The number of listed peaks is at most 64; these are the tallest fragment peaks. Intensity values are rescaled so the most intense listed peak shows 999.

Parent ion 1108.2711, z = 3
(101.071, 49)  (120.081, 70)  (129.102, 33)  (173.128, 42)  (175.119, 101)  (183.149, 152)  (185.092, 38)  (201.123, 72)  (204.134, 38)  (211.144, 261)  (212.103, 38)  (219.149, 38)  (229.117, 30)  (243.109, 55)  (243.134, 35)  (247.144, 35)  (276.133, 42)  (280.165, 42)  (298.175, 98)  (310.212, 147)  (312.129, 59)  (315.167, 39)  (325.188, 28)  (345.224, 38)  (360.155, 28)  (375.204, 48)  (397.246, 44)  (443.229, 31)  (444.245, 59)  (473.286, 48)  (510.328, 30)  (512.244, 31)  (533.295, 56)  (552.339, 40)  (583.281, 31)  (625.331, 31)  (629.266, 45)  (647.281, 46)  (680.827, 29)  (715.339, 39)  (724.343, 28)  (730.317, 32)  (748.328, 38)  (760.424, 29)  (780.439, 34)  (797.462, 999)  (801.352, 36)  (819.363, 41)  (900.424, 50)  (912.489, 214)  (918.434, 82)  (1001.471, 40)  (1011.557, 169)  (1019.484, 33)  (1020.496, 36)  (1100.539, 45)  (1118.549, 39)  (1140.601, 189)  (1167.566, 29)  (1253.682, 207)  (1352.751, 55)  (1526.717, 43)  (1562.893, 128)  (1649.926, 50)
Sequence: GASGM[+15.9949]GGITAVTVNQSLLSPLVLEVDPNIQAVR
Reliability: almost certain, 99%
Monoisotopic mass: 3321.7602 Da
Mass error: +9.4 ppm
Backbone bonds with an ion: 17 of 32
Neutral mass: 3321.791 Da
Residues the ladder does not order: G1-I8, N14-L18, P20-L21, P27-I29, A31-V32
Fragment ions:
mz,ion
797.462,y7
211.144,PL internal
912.489,y8
1253.682,y11
1140.601,y10
1011.557,y9
183.149,PL-CO internal
310.212,PLV internal
1562.893,y14
175.119,y1
298.175,LSP internal
918.434,b11
201.123,VT internal
243.109,NQ internal
1352.751,y12
1649.926,y15
900.424,b11-H2O
101.071,a2
473.286,y4
647.281,b8
1100.539,b13-H2O
629.266,b8-H2O
397.246,SPLV internal
173.128,VT-CO internal
280.165,LSP-H2O internal
819.363,b10
1001.471,b12-H2O
552.339,PLVLE internal
1118.549,b13
315.167,TVN internal
185.092,SP internal
748.328,b9
212.103,PN internal
345.224,y3
801.352,b10-H2O
1020.496,b12+i
243.134,LE internal
780.439,y7-NH3
1019.484,b12
730.317,b9-H2O
583.281,b8-CH4SO
229.117,EV internal
325.188,PNI internal

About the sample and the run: The biological source of the sample is Homo sapiens. Experimental condition: material: breast tumour tissue (FFPE) spiked with super-SILAC mix. Precursors were fragmented using HCD.